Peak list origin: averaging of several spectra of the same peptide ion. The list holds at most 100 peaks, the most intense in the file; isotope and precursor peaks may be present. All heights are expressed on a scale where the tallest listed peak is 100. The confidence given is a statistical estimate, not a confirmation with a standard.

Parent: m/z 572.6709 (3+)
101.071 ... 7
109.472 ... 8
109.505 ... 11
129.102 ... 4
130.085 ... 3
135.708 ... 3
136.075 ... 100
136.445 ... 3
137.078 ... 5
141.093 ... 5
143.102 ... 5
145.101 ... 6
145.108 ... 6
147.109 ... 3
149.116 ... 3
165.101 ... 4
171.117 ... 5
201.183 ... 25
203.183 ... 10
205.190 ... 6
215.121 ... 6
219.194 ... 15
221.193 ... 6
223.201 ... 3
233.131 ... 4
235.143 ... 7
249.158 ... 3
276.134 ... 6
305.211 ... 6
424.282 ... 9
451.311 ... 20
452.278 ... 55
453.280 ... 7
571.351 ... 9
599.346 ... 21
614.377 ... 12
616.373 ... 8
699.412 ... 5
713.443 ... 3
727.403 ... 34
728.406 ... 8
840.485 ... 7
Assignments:
451.31  y1+ +K[+304.2054]
614.38  y2+ +Y
713.44  y3+ +V
452.28  b1+ +[+304.2054]-F
599.35  b2+ +F
727.40  b3+ +Q
840.49  b4+ +L
424.28  a1+
699.41  a3+
276.13  FQ internal
101.07  Q immonium
136.08  Y immonium
305.21  intact tag
137.08  Y immonium M+1
453.28  b1+ M+1
728.41  b3+ M+1
Best candidate: [+304.2054]-FFQLYVYK[+304.2054], high, 99%
Mods: an iTRAQ 8-plex tag on the N-terminus and an iTRAQ 8-plex tag on K8
Molecular formula: C72[13C]14H126N16[15N]2O18
Monoisotopic mass: 1714.9908 Da
Matched intensity: 64%
Cleavages seen: 7 of 7

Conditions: Taxonomy: Arabidopsis thaliana. The method of fragmentation was HCD.